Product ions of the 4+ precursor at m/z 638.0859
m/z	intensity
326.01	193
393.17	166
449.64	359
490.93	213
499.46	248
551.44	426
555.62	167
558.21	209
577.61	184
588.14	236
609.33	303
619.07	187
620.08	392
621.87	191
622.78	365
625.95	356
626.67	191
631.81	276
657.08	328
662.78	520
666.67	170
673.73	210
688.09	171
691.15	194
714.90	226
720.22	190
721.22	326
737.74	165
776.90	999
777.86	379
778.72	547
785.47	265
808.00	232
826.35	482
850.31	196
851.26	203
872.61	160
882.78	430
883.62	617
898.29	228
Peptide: SEVELVQIVIDGVNYLVDC[Carbamidomethyl]EKK, 90%
Modified residues: carbamidomethylation on C19 | Chemical formula: C112H185N27O38S | Explained intensity: 34% | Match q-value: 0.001 | Stretches of unproven order: S1-L5, G12-K22
Peak labels:
- y14 3+, 551.44
- b5, 558.21
- y16 3+, 631.81
- y11 2+, 662.78
- y12 2+, 720.22
- y13 2+, 776.90
- b7, 785.47
- y14 2+, 826.35
- y15 2+, 882.78
- b8, 898.29

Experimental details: Protease for the digest: trypsin. How were the ions fragmented? By CID. Expect fragment mass errors of up to 0.5 m/z.